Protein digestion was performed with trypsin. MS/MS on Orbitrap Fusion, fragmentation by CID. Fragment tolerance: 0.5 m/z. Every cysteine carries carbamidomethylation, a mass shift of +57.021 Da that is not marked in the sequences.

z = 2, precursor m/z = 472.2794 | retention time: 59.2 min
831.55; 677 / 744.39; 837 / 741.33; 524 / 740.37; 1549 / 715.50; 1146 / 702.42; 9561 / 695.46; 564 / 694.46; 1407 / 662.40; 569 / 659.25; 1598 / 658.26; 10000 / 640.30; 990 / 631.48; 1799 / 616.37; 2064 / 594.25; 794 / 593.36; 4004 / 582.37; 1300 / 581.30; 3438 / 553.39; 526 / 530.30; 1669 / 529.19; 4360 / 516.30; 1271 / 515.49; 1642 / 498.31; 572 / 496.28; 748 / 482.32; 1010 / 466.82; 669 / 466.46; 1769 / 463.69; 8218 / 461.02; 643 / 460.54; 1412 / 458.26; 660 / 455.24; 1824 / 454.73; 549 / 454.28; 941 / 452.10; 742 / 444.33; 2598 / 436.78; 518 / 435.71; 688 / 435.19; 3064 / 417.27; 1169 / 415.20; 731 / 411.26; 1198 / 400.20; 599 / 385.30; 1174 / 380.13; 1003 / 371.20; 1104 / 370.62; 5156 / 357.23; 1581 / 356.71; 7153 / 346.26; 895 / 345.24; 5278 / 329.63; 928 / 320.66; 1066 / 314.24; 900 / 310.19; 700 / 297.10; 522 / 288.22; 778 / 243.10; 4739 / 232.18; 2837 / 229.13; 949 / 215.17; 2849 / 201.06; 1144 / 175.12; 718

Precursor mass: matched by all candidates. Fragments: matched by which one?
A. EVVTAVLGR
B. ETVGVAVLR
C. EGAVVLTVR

A fits best. For the b and y ions, the match counts are 8 for A, 4 for B and 2 for C.

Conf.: 0.99
Peak identities: y1 (175.12), y2 (232.18), y3 (345.24), y4 (444.33), y5 (515.49), y6 (616.37), y7 (715.50), b2 (229.13), y2-NH3 (215.17), y5-NH3 (498.31), b3-H2O (310.19), b4-H2O (411.26), b5-H2O (482.32), b7-H2O (694.46), a2 (201.06), prec-H2O^2 (463.69)